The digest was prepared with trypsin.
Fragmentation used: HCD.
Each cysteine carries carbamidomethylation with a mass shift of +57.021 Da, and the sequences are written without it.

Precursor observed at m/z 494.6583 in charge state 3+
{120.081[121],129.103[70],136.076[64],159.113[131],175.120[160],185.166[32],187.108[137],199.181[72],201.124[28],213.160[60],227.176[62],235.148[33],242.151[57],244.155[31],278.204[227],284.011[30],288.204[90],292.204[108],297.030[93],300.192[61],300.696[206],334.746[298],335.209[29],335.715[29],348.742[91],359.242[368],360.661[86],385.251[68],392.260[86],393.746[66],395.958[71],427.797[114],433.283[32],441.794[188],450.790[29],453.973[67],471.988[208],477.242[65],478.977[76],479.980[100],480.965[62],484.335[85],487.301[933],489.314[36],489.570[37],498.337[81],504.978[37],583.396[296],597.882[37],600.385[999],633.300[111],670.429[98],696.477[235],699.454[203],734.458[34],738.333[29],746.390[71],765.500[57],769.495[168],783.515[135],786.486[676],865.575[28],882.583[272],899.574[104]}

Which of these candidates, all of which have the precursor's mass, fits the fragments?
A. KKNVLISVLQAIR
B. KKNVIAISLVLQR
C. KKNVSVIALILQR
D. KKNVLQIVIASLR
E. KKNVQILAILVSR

A; KKNVLISVLQAIR. b and y ions that find a matching peak: 22 for A, 5 for B, 4 for C, 7 for D and 2 for E.

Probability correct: 99%
Annotated peaks:
b2++: 129.10
internal-SV-CO: 159.11
y1+: 175.12
internal-VL-CO: 185.17
internal-SV: 187.11
internal-LI-CO: 199.18
internal-IS: 201.12
internal-VL: 213.16
internal-LI: 227.18
internal-LQ: 242.15
y4++: 244.16
y2+: 288.20
b5++: 292.20
internal-ISV: 300.19
y5++: 300.70
b6++: 348.74
y3+: 359.24
b7++: 392.26
y7++: 393.75
b8-NH3++: 433.28
b8++: 441.79
y4+: 487.30
b9++: 498.34
b5+: 583.40
b11++: 597.88
y5+: 600.39
b6+: 696.48
y6+: 699.45
b7-H2O+: 765.50
b7+: 783.52
y7+: 786.49
b8+: 882.58
y8+: 899.57